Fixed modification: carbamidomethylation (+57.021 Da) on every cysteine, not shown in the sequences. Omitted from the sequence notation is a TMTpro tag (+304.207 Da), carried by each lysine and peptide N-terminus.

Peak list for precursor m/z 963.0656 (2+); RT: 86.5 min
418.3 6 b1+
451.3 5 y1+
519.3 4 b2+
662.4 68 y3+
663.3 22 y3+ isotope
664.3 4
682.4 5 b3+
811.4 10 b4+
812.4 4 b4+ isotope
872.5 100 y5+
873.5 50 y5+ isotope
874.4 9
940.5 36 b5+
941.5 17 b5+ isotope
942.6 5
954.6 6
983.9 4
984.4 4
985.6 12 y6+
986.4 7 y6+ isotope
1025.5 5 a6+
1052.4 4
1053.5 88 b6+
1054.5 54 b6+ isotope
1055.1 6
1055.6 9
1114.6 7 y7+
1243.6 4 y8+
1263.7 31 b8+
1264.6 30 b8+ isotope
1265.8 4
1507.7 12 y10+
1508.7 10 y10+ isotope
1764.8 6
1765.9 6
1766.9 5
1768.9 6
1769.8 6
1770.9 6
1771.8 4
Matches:
1. ITYEEIPLPNK (almost certain, 99%)
Formula: C77[13C]14H147N15[15N]4O25
Mass error: -0.0 ppm
Intensity explained: 86%
Cleavages seen: 8 of 10
Observed mass: 1924.117 Da
Stretches of unproven order: P7-L8, P9-N10

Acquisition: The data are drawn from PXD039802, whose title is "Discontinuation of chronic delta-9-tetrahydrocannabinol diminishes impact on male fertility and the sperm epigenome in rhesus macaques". The sample was obtained from Macaca mulatta. Recorded for this sample: run type: fraction series; material: seminal fluid; mixed conditions: pre-THC, moderate THC, heavy THC and post-discontinuation samples plus pooled reference. Digestion of the proteins employed trypsin. Measurements were performed with Orbitrap Fusion as the instrument. MS2 resolution: low (0.5 m/z tolerance).